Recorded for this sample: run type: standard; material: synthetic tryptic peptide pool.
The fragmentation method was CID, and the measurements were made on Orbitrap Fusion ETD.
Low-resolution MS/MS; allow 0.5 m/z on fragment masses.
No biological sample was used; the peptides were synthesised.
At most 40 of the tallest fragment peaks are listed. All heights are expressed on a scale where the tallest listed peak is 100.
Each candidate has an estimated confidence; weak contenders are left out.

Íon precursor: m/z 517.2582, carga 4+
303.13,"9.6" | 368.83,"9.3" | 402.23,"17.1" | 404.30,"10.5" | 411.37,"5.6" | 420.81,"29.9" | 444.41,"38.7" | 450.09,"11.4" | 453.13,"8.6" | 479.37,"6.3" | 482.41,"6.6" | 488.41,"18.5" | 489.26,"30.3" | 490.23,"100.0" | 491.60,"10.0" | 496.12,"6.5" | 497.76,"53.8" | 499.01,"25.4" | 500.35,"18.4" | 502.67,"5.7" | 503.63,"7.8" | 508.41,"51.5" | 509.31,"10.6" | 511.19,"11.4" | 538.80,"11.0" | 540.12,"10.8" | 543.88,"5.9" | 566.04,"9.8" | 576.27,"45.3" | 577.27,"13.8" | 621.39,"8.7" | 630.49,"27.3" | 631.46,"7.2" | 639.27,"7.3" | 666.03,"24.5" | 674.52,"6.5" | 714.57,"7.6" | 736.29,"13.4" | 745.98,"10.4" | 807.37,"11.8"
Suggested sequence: HDAESVLKHLEAC(cam)SSVQR
Confidence in the match: very high, 99%
Not ruled out: none found
Monoisotopic mass: 2065.0011 Da
Intensity explained: 59%
Backbone bonds with an ion: 10 of 17
Precursor neutral mass: 2065.004 Da
Marked peaks:
- b13+++, 497.76
- y5+, 576.27
- b12+++, 444.41
- y4+, 489.26
- b11+++, 420.81
- b11++, 630.49
- b12++, 666.03
- b9-H2O++, 500.35
- y3+, 402.23
- y5+ 13C, 577.27
- y6+, 736.29
- y7+, 807.37
- y14+++, 538.80
- b5+, 540.12
- y7++, 404.30
- b13++, 745.98
- b10++, 566.04
- y2+, 303.13
- y6++, 368.83
- b11-H2O++, 621.39
- b4+, 453.13
- y12++, 714.57
- b6+, 639.27